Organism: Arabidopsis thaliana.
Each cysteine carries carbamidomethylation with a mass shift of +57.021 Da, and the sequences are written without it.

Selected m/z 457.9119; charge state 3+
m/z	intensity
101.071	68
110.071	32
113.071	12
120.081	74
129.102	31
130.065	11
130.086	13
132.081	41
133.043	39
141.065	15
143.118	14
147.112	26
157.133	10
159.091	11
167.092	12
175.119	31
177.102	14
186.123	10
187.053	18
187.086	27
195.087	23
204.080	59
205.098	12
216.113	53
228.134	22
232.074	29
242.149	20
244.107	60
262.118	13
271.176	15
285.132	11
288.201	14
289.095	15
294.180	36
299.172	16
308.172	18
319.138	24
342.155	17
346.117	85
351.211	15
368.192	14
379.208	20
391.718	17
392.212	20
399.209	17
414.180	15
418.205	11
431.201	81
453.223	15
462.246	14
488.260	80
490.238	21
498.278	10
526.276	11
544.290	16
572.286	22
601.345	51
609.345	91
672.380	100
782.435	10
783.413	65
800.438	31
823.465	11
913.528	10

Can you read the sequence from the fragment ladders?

Precursor: m/z 457.9119; charge: 3+; neutral mass: 1370.714 Da.

y series, C-terminal residue first, counted from water plus a proton (19.018):
y1 147.112: +128.094 = K
y2 294.180: +147.068 = F
y4 488.260: +194.080 = a mass that would fit G + H
y5 601.345: +113.085 = L/I
y6 672.380: +71.035 = A
y7 800.438: +128.058 = Q
y8 913.528: +113.090 = L/I
From the last y ion up to MH+: 458.19 = unidentified residues

b ions in order from the N-terminus, measured from a proton (1.007):
b2 232.074: +231.067 = a mass that would fit A + C(+57.02)
b3 289.095: +57.021 = G
b4 346.117: +57.022 = G
b6 572.286: +226.169 = possibly L/I + L/I

b 346.117 plus y 913.528 differs from the neutral mass plus two protons by 113.08 = L/I

Together the steps give <gap 231.067>GGLLQAL<gap 194.080>FK, with each open stretch written as its mass. Any L could be I.

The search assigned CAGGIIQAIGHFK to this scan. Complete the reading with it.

C(cam)A weighs 231.068, for the gap of 231.067.
GH weighs 194.080, for the gap of 194.080.
Calculated mass 1370.713 Da; observed 1370.714 Da.

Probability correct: 0.99
Peak assignments: y(6) = 672.380; b(4) = 346.117; y(4) = 488.260; imm F = 120.081; imm Q = 101.071; y(7)-NH3 = 783.413; a(2) = 204.080; y(5) = 601.345; a(1) = 133.043; y(2) = 294.180; imm H = 110.071; y(1)-H2O = 129.102; y(7) = 800.438; b(2) = 232.074; y(1) = 147.112; internal GH = 195.087; b(6) = 572.286; internal GGI = 228.134; internal IQ = 242.149; y(7)-NH3++ = 392.212; internal AIGH = 379.208; internal IGH = 308.172; internal GHF = 342.155; a(6) = 544.290; internal AGGI = 299.172; b(3) = 289.095; y(1)-NH3 = 130.086; internal GH-CO = 167.092; internal HF = 285.132; y(8) = 913.528